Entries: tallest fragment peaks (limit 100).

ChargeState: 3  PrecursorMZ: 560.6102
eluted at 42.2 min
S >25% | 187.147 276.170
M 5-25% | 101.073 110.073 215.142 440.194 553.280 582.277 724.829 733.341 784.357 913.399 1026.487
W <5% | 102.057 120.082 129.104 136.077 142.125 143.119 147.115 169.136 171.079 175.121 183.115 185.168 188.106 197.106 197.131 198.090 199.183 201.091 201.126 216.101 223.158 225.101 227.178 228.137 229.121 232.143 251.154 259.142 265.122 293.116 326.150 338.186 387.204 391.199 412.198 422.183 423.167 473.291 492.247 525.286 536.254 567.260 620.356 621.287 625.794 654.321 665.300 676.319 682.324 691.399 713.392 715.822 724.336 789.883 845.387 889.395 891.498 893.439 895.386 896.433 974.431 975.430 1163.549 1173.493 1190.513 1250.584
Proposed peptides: {"TINTSHIEYETDTR": "99%"}
Modified residues: none
Elemental formula: C70H110N20O28
Theoretical neutral mass: 1678.7798 Da
Termini: one end was not made by the enzyme
Order taken from the database: none
Assignments: y1 (175.121) | y2 (276.170) | y3 (391.199) | y4 (492.247) | y5 (621.287) | y6 (784.357) | y7 (913.399) | y8 (1026.487) | y9 (1163.549) | y9^2 (582.277) | y10 (1250.584) | y10^2 (625.794) | y11^2 (676.319) | y12^2 (733.341) | y13^2 (789.883) | b2 (215.142) | y2-NH3 (259.142) | y7-H2O (895.386) | y12-H2O^2 (724.336) | y12-NH3^2 (724.829) | b2-H2O (197.131) | a2 (187.147) | int(NT-CO) (188.106) | int(SH-CO) (197.106) | int(NT-H2O) (198.090) | int(NT) (216.101) | int(HI-CO) (223.158) | int(SH) (225.101) | int(IN) (228.137) | int(HI) (251.154) | int(EY-CO) (265.122) | int(EY) (293.116) | int(TSH) (326.150) | int(SHI) (338.186) | int(NTSH) (440.194) | imm E (102.057) | imm H (110.073) | imm Y (136.077)

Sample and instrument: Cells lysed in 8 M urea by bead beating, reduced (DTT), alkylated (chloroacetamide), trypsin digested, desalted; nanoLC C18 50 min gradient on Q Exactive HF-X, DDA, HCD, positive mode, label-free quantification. Cleaved with trypsin. Instrument: Q Exactive HF-X, HCD.